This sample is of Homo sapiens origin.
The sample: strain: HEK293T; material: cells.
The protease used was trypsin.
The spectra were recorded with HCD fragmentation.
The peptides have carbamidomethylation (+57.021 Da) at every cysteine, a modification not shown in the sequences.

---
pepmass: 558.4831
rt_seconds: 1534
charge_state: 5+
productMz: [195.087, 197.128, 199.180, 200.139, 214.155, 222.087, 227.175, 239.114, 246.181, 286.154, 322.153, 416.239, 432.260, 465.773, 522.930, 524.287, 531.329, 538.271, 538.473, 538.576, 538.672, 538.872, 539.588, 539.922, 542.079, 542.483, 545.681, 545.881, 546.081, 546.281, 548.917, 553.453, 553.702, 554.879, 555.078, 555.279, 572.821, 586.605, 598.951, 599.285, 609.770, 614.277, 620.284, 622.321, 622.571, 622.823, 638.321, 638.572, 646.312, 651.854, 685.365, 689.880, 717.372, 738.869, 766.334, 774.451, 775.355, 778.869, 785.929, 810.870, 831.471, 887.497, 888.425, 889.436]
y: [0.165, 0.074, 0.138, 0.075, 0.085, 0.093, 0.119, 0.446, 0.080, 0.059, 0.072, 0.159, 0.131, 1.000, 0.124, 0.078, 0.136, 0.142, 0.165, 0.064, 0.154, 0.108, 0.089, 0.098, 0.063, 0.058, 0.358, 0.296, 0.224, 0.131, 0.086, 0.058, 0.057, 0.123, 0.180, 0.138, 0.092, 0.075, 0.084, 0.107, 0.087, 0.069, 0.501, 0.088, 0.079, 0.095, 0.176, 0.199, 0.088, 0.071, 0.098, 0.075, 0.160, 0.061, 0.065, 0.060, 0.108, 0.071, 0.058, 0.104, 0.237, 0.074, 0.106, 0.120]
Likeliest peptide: THM(+15.99)SSCRVDKPSEIVDVGDKVWVK [probable]
Mods: oxidation on M3 | Molecular formula: C119H194N34O39S2 | Theoretical neutral mass: 2787.3684 Da | Share of listed intensity explained: 62% | Cleavages seen: 11 of 23 | Source protein: Zinc finger CCHC domain-containing protein 17 (ZCCHC17, Q9NP64) | Protein positions: 47-70 | Organism: Homo sapiens | Order taken from the database: M3-K10, P11-E13, V15-D16, D19-K20, V23-K24
Assigned peaks: b2 239.114; y2 246.181; internal VW 286.154; b3-CH4SO 322.153; y7^2 416.239; y3 432.260; y8^2 465.773; y14^3 524.287; y4 531.329; y23^5 538.271; y23^5 13C 538.473; y23^5 13C2 538.672; y23^5 13C3 538.872; precursor-CH4SO^5 545.681; precursor-CH4SO^5 13C 545.881; precursor-CH4SO^5 13C2 546.081; precursor-CH4SO^5 13C3 546.281; b14^3 548.917; precursor-H2O^5 554.879; precursor-NH3^5 555.078; precursor-NH3^5 13C 555.279; y10^2 572.821; b10^2 609.770; b16^3 620.284; y12-NH3^2 685.365; b13^2 766.334; y6 774.451; y14^2 785.929; y7 831.471